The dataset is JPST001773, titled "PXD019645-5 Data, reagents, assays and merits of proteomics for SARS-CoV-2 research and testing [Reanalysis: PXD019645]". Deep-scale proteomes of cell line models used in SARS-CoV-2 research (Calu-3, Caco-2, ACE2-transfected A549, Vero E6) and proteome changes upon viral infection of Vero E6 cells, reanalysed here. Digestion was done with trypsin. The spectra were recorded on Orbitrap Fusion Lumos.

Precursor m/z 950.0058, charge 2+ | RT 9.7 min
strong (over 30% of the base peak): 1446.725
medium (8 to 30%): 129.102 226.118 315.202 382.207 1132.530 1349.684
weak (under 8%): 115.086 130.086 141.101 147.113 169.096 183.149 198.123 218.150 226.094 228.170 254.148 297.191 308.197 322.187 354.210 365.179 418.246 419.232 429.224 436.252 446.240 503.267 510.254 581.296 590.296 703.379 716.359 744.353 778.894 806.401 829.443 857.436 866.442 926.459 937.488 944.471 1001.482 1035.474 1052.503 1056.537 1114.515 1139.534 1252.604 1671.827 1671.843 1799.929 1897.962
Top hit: VKPQPPLSDAYLSGMPAK [0.99]
Mods: none
Elemental formula: C86H139N21O25S
Mass error: -0.1 ppm
Assignments: 147.113 -> y(1), 218.150 -> y(2), 315.202 -> y(3), 446.240 -> y(4), 503.267 -> y(5), 590.296 -> y(6), 703.379 -> y(7), 866.442 -> y(8), 937.488 -> y(9), 1052.503 -> y(10), 1139.534 -> y(11), 1349.684 -> y(13), 1446.725 -> y(14), 1671.843 -> y(16), 1799.929 -> y(17), 228.170 -> b(2), 129.102 -> y(1)-H2O, 130.086 -> y(1)-NH3, 297.191 -> y(3)-H2O, 1035.474 -> y(10)-NH3, 778.894 -> y(15)-H2O++, 308.197 -> b(3)-NH3, 436.252 -> b(4)-NH3, 141.101 -> internal PA-CO, 169.096 -> internal PA, 198.123 -> internal PQ-CO, 226.118 -> internal PQ, 354.210 -> internal KPQ, 510.254 -> internal PPLSD